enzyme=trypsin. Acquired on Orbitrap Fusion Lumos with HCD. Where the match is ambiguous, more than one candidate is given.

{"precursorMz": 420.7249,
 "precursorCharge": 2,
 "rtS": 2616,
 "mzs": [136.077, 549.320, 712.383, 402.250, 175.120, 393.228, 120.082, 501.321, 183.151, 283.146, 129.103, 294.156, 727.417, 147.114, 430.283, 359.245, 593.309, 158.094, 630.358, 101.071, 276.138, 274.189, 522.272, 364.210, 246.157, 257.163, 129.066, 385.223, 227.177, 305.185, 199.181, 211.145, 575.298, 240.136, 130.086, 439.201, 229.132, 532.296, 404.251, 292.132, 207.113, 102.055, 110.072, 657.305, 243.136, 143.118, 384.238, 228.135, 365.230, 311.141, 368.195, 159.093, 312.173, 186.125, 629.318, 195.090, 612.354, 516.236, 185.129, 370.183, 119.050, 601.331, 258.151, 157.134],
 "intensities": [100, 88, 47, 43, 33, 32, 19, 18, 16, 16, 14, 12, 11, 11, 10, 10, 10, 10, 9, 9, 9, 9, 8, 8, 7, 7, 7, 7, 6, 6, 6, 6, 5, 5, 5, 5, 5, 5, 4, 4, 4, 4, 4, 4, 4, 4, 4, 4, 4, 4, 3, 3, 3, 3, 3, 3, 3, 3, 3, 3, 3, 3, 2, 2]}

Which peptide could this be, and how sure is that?
GAYFQVR
Probability: 99%

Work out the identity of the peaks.
175.120 -> y1 | 274.189 -> y2 | 402.250 -> y3 | 549.320 -> y4 | 712.383 -> y5 | 129.066 -> b2 | 292.132 -> b3 | 439.201 -> b4 | 158.094 -> y1-NH3 | 257.163 -> y2-NH3 | 384.238 -> y3-H2O | 385.223 -> y3-NH3 | 532.296 -> y4-NH3 | 101.071 -> a2 | 228.135 -> internal QV | 276.138 -> internal FQ | 283.146 -> internal YF-CO | 311.141 -> internal YF | 120.082 -> imm(F) | 136.077 -> imm(Y)